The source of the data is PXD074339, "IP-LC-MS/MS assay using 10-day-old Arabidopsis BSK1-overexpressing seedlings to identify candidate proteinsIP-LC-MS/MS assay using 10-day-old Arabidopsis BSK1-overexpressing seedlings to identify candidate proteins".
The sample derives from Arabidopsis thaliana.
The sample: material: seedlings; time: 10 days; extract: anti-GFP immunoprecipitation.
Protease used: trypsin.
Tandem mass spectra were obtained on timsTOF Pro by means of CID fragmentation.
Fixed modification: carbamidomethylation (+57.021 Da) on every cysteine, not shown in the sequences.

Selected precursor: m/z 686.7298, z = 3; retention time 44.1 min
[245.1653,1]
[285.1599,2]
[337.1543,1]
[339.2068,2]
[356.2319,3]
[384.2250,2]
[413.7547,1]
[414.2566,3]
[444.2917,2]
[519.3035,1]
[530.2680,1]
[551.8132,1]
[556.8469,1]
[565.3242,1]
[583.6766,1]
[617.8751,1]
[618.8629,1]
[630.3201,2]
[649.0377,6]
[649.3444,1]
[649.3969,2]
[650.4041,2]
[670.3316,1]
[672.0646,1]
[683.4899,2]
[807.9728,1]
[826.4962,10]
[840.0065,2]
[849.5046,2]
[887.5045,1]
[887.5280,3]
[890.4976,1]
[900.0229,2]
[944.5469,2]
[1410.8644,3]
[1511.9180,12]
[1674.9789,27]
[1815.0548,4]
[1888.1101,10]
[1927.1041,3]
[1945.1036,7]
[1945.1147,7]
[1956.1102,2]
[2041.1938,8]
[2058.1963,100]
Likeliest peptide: LGNVYTIGKGTKPWVSLPK (0.90)
Modifications: none
Molecular formula: C97H156N24O25
Calculated mass: 2057.1673 Da
Precursor mass error: +0.1 ppm
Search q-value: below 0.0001
Observed mass: 2057.168 Da
Matched peaks:
ion	m/z
b3	285.1599
a4	356.2319
b4	384.2250
y7++	413.7547
y4	444.2917
b5-NH3	530.2680
b6-H2O	630.3201
y12++	649.3969
b15++	807.9728
y7	826.4962
y16++	887.5280
y17++	944.5469
y13	1410.8644
y14	1511.9180
y15	1674.9789
b17	1815.0548
y17	1888.1101
y18-H2O	1927.1041
y18	1945.1036
prec	2058.1963